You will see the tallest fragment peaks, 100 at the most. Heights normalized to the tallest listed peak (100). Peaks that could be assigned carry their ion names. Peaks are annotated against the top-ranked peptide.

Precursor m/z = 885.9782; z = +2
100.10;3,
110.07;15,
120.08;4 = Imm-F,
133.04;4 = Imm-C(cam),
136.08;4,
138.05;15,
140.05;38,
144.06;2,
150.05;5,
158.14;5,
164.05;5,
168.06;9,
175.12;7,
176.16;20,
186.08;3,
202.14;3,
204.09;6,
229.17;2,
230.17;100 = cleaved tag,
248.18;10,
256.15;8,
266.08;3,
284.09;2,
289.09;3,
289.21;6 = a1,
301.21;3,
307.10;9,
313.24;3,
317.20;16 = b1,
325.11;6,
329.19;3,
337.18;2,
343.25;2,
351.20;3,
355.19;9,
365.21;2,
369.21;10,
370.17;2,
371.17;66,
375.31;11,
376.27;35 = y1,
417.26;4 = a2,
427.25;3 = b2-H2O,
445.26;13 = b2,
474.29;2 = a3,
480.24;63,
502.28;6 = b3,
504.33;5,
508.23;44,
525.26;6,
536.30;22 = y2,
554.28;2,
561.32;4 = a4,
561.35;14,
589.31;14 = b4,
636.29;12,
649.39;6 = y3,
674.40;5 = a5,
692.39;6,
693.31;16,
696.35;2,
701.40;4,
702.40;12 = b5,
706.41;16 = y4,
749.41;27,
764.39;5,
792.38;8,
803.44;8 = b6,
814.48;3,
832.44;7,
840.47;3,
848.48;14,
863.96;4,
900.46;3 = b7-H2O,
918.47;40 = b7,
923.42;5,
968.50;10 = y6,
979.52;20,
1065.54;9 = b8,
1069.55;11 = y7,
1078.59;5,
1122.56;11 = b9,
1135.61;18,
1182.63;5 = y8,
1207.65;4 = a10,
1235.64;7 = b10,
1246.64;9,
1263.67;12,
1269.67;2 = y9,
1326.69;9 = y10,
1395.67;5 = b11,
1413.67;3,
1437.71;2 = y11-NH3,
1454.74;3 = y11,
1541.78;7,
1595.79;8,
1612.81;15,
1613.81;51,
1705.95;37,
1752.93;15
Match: (tmt)-SQGSLTDFGLC(cam)K(tmt)
Confidence in the match: 99%
Mods: a TMT 6/10/11-plex tag on the N-terminus, carbamidomethylation on C11 and a TMT 6/10/11-plex tag on K12
Monoisotopic mass: 1769.9388 Da
Matched intensity: 35%
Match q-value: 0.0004
Precursor neutral mass: 1769.942 Da

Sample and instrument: Taxonomy: Nematostella vectensis. Conditions of this sample: material: decellularized mesoglea (extracellular matrix). The proteins were cleaved with trypsin. The experiment used Q Exactive as its mass spectrometer.